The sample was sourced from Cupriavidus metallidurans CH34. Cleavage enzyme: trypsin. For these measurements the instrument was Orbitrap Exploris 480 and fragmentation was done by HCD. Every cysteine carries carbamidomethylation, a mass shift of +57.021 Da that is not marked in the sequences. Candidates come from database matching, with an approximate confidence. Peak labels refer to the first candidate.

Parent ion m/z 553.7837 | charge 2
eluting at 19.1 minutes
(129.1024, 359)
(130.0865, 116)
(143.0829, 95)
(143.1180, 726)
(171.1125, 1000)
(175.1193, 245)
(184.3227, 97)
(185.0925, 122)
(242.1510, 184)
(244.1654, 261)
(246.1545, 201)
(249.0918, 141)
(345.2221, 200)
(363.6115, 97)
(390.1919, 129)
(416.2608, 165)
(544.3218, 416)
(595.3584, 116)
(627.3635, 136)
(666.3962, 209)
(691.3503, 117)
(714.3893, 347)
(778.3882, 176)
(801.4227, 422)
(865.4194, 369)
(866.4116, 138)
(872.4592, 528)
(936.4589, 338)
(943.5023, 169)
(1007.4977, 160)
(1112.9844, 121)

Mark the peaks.
175.12 -> y(1), 246.15 -> y(2), 345.22 -> y(3), 416.26 -> y(4), 544.32 -> y(5), 691.35 -> y(6), 778.39 -> y(7), 865.42 -> y(8), 936.46 -> y(9), 1007.50 -> y(10), 171.11 -> b(2), 242.15 -> b(3), 714.39 -> y(7)-CH4SO, 801.42 -> y(8)-CH4SO, 872.46 -> y(9)-CH4SO, 943.50 -> y(10)-CH4SO, 143.12 -> a(2), 143.08 -> internal-AA

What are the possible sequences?
VAASSM[Oxidation]QAVAR (0.99)

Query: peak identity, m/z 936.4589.
m/z 936.4589 = y(9); the last 9 residues (ASSMQAVAR), charge 1+.